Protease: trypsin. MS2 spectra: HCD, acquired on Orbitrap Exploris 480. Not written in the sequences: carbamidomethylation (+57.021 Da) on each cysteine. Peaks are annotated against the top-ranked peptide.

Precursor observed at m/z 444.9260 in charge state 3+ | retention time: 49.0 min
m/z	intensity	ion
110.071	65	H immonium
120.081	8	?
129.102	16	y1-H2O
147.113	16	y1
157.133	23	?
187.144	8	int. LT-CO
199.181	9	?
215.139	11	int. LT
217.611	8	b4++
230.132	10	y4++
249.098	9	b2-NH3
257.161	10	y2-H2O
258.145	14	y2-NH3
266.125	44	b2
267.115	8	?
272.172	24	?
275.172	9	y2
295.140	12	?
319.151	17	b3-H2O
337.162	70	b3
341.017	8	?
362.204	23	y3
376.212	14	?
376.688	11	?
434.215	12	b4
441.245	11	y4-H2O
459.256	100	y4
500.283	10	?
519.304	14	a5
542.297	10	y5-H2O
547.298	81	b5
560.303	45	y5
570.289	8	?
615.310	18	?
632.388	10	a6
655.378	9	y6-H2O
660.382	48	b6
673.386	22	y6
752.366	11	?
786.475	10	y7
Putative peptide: HQAPILLTPSQK, 0.99
Monoisotopic mass: 1331.7561 Da | Precursor error: +0.0 ppm | Explained intensity: 81% | Backbone bonds with an ion: 10 of 11 | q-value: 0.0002 | Neutral mass: 1331.756 Da | Order not fixed by the main ion series: H1-Q2